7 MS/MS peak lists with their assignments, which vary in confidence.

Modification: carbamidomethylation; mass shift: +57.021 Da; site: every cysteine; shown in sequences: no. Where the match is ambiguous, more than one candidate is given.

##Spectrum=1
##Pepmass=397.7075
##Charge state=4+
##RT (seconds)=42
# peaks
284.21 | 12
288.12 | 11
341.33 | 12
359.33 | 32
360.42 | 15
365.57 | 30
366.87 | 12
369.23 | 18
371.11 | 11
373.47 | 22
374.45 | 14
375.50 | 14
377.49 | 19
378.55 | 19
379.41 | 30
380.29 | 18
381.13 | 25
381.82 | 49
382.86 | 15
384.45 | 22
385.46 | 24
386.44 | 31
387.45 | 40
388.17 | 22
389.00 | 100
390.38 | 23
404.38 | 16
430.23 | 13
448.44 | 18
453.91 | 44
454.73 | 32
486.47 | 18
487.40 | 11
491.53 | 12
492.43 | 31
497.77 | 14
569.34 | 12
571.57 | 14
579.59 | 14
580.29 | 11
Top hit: LNHSATHLM[Oxidation]HAALR
Reliability: 50%
Not ruled out: LNH[Oxidation]SATHLMHAALR (15%); LNHSATH[Oxidation]LMHAALR (5%)
These differ only in where the modification sits.
Precursor neutral mass: 1586.801 Da
Explained peaks (top candidate):
288.12: y2
359.33: y3
430.23: y4
492.43: y13³⁺

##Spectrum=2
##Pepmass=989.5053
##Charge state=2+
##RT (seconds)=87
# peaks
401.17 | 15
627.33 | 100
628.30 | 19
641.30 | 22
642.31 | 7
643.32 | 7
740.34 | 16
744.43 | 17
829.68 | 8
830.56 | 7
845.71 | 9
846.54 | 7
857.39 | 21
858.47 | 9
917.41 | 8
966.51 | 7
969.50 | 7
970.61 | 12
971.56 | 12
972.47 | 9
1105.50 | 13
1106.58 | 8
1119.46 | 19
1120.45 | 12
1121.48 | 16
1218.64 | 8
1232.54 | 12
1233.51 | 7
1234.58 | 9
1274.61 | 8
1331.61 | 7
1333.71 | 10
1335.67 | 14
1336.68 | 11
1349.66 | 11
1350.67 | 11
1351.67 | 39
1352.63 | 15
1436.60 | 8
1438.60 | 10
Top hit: IVE[Methyl]LAGYLDSYIPEPER
Reliability: 35%
Precursor neutral mass: 1976.996 Da
Explained peaks:
401.17: y3
627.33: y5
628.30: y5+i
740.34: y6
1105.50: y9
1106.58: y9+i
1218.64: y10
1333.71: b12-H2O
1351.67: b12
1352.63: b12+i
1438.60: y12

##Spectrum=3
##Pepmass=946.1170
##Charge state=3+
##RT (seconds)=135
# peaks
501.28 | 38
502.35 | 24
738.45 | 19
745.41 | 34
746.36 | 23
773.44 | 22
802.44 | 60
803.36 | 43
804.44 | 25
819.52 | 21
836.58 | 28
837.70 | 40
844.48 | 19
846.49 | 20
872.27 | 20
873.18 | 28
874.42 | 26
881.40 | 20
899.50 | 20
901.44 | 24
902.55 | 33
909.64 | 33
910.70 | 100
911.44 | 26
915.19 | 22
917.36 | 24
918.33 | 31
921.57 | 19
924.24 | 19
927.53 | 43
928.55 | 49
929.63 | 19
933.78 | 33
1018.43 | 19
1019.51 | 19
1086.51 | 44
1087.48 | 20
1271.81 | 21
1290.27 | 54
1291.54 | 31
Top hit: LGFKGETQIN[Deamidated]DQLTGFGQWEYEFK
Reliability: 30%
Not ruled out: LGFKGETQ[Deamidated]INDQLTGFGQWEYEFK (25%); LGFKGETQINDQ[Deamidated]LTGFGQWEYEFK (15%); LGFKGETQINDQLTGFGQWEYEFK as its M+1 isotope (10%)
Precursor neutral mass: 2835.329 Da
Explained peaks (top candidate):
802.44: b15²⁺
844.48: b8-NH3
901.44: y6
1086.51: y8
1087.48: y8+i

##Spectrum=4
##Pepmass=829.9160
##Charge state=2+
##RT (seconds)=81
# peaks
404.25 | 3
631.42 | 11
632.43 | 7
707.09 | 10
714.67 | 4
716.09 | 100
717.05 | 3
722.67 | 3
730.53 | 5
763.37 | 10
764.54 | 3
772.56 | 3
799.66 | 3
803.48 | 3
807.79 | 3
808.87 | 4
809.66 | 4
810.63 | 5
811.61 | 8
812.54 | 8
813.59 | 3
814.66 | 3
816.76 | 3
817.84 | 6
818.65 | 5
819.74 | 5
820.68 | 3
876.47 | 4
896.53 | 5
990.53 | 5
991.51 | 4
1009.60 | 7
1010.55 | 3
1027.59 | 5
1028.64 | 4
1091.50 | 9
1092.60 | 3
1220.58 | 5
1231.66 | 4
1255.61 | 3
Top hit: N[Deamidated]LPIETNIMDLDAAK
Reliability: 95%
Error: -3.5 ppm
Precursor neutral mass: 1657.817 Da
Explained peaks:
404.25: y4
707.09: y13-H2O²⁺
716.09: y13²⁺
763.37: y7
764.54: y7+i
772.56: y14²⁺
876.47: y8
896.53: b8
990.53: y9
1009.60: b9-H2O
1027.59: b9
1028.64: b9+i
1091.50: y10
1092.60: y10+i
1220.58: y11
1255.61: b11

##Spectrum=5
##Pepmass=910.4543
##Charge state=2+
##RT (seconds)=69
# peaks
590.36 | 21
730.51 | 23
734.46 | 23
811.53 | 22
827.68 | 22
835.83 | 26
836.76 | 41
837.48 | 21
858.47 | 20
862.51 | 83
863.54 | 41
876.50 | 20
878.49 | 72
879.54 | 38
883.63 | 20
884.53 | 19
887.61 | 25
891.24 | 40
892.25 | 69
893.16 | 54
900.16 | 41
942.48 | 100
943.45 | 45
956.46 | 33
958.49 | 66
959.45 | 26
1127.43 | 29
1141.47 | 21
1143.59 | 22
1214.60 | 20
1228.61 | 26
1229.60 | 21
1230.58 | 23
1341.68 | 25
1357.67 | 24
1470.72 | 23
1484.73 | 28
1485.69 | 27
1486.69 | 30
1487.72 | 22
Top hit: unassigned
Precursor neutral mass: 1818.894 Da

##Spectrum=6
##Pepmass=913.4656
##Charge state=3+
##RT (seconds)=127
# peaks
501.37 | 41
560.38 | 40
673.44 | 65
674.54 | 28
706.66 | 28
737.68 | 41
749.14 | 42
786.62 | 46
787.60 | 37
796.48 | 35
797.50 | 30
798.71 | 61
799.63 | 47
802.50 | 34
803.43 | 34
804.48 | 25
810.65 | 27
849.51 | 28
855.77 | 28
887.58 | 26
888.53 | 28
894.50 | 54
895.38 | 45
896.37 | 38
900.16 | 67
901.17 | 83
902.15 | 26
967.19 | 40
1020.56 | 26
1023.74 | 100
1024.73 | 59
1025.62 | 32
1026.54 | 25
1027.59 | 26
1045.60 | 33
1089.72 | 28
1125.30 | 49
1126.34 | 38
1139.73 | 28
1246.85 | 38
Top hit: no reliable match
Precursor neutral mass: 2737.375 Da

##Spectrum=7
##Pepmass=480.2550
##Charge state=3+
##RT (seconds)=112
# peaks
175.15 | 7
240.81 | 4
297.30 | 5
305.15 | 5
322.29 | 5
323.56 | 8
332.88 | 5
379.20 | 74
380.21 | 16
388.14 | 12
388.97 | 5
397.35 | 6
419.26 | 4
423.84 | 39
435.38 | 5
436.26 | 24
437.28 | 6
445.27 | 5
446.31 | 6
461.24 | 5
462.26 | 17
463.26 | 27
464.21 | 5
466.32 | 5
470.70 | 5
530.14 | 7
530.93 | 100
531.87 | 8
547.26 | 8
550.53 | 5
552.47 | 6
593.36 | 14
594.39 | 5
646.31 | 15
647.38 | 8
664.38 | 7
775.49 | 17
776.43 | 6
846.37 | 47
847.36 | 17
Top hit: [Acetyl]-IYDLVEAITGFR
Reliability: 80%
Precursor neutral mass: 1437.743 Da
Explained peaks:
175.15: y1
240.81: y4²⁺
297.30: y5²⁺
305.15: y2-NH3
322.29: y2
332.88: y6²⁺
379.20: y3
380.21: y3+i
388.14: b6²⁺ or y7-H2O²⁺
397.35: y7²⁺
423.84: b7²⁺
462.26: y4-H2O
463.26: y4-NH3
464.21: y4-NH3+i
530.93: b9²⁺
547.26: b4
593.36: y5
594.39: y5+i
646.31: b5
664.38: y6
775.49: b6 or y7-H2O
846.37: b7
847.36: b7+i

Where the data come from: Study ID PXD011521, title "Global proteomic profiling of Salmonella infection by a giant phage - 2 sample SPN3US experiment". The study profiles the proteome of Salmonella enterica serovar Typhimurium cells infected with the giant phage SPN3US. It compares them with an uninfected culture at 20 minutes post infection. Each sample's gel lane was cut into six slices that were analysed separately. Digest: trypsin. The instrument used was LTQ Orbitrap Velos. Expect fragment mass errors of up to 0.5 m/z.